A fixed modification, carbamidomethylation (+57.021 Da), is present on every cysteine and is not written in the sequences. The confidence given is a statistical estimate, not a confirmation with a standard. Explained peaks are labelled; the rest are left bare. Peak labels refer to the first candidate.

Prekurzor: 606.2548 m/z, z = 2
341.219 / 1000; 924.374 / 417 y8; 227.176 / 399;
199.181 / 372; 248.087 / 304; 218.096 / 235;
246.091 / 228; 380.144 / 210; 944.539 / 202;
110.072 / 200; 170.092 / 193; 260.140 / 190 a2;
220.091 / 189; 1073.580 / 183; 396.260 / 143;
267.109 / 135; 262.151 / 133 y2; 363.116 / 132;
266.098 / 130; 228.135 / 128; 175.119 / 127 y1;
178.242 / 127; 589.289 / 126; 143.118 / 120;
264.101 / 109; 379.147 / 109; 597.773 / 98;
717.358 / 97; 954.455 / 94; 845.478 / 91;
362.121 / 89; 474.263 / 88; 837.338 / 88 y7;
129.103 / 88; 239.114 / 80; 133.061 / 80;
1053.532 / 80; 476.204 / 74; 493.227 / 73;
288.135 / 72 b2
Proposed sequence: TWSAEEMDSR
Probability: 70%
Next best: other (30%)
Neutral mass: 1210.495 Da

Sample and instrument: The analysed material came from Moorella thermoacetica ATCC 39073. Digestion of the proteins employed trypsin. Acquired on Orbitrap Fusion Lumos with HCD.